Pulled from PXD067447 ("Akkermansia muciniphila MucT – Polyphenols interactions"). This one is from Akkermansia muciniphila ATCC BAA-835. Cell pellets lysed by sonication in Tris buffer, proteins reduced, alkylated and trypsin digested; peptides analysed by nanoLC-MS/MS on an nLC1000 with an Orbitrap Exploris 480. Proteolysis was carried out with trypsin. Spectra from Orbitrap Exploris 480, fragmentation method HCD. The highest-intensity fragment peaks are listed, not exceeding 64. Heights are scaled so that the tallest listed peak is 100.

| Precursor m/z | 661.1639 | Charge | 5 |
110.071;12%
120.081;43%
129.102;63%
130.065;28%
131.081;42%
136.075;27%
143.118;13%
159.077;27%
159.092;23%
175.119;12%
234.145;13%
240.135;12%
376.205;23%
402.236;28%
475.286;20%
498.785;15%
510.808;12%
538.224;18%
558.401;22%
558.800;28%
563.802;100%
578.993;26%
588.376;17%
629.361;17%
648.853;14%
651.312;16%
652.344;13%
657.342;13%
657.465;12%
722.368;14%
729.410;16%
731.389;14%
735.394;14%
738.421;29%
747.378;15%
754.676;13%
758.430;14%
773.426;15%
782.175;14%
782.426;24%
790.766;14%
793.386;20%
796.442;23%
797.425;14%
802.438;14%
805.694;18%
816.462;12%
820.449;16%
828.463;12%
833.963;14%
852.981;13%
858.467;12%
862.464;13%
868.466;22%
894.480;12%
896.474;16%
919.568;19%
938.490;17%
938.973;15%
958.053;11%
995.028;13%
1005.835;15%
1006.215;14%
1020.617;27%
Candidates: {"SAETKVINAAISKLNSAGRDPGAAYDLLIQSK": 0.90}
Modified residues: none | Formula: C143H241N41O48 | Theoretical neutral mass: 3300.7678 Da | Intensity explained: 27% | Source protein: Uncharacterized protein (Amuc_1910, B2UNK8) | Location: 45-76 | Protein's organism: Akkermansia muciniphila
Interpreted peaks:
110.071;12% = unknown
120.081;43% = unknown
129.102;63% = y1-H2O+
130.065;28% = unknown
131.081;42% = a2+
136.075;27% = Y immonium
143.118;13% = unknown
159.077;27% = b2+
159.092;23% = unknown
175.119;12% = unknown
234.145;13% = y2+
240.135;12% = unknown
376.205;23% = unknown
402.236;28% = unknown
475.286;20% = y4+
498.785;15% = unknown
510.808;12% = unknown
538.224;18% = unknown
558.401;22% = unknown
558.800;28% = unknown
563.802;100% = unknown
578.993;26% = unknown
588.376;17% = y5+
629.361;17% = unknown
648.853;14% = b13-NH3++
651.312;16% = unknown
652.344;13% = unknown
657.342;13% = unknown
657.465;12% = unknown
722.368;14% = unknown
729.410;16% = b7+
731.389;14% = unknown
735.394;14% = y21+++
738.421;29% = unknown
747.378;15% = unknown
754.676;13% = unknown
758.430;14% = unknown
773.426;15% = unknown
782.175;14% = unknown
782.426;24% = unknown
790.766;14% = unknown
793.386;20% = unknown
796.442;23% = unknown
797.425;14% = unknown
802.438;14% = y15++
805.694;18% = unknown
816.462;12% = unknown
820.449;16% = y24+++
828.463;12% = unknown
833.963;14% = unknown
852.981;13% = unknown
858.467;12% = y25+++
862.464;13% = unknown
868.466;22% = unknown
894.480;12% = unknown
896.474;16% = b9-H2O+
919.568;19% = unknown
938.490;17% = y18++
938.973;15% = unknown
958.053;11% = unknown
995.028;13% = y19++
1005.835;15% = unknown
1006.215;14% = unknown
1020.617;27% = unknown